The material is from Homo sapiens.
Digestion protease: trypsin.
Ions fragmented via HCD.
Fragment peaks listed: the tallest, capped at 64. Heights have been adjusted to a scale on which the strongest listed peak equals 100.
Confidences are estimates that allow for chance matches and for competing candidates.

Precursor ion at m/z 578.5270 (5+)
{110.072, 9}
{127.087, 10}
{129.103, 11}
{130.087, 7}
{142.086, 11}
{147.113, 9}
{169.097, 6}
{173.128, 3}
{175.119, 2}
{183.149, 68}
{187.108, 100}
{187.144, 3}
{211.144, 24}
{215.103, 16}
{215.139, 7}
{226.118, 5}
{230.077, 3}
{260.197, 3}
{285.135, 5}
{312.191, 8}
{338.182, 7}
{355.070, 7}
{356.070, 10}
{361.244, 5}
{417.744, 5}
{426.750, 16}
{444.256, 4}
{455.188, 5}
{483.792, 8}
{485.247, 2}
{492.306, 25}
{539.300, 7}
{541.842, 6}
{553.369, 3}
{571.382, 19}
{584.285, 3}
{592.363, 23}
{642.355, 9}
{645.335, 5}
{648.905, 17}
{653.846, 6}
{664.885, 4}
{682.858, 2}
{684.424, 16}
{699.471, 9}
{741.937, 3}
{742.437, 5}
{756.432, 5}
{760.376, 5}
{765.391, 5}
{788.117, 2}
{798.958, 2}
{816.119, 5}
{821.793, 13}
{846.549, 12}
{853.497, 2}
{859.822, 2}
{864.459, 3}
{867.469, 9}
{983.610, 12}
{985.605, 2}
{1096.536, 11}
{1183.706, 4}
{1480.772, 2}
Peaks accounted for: y1 +K at 147.11 | y2 +L at 260.20 | y3 +T at 361.24 | y5 +PI at 571.38 | y6 +K at 699.47 | y7 +F at 846.55 | y8 +H at 983.61 | y8²⁺ at 492.31 | y9²⁺ +V at 541.84 | y10²⁺ +T at 592.36 | y11²⁺ +I at 648.91 | y12²⁺ +A at 684.42 | y13²⁺ +D at 741.94 | y14²⁺ +N at 798.96 | y21³⁺ at 788.12 | y22³⁺ +T at 821.79 | b2 +DV at 215.10 | y1-H2O at 129.10 | y1-NH3 at 130.09 | y5-H2O at 553.37 | y8-NH3²⁺ at 483.79 | a2 at 187.11 | int. PI-CO at 183.15 | int. IT-CO at 187.14 | int. PI at 211.14 | int. IT at 215.14 | int. PQ at 226.12 | int. ND at 230.08 | int. HF at 285.14 | int. PIT at 312.19 | int. TVH at 338.18 | int. TSVR at 444.26 | int. PQND at 455.19 | int. TVHF at 485.25 | imm. H at 110.07 | y13²⁺+i at 742.44
Ranking:
1. DVPITSVRPTPQNDAITVHFKPITLK picked at isotope +1 (prob. 0.90)
Mods: none
Elemental formula: C131H215N35O38
Intensity explained: 74%
From protein: Transmembrane protein 131 (TMEM131, Q92545)
Protein positions: 354-379
Observed mass: 2887.599 Da (M+1 peak)
Order not fixed by the main ion series: D1-V2, P3-I4, S6-Q12, P22-I23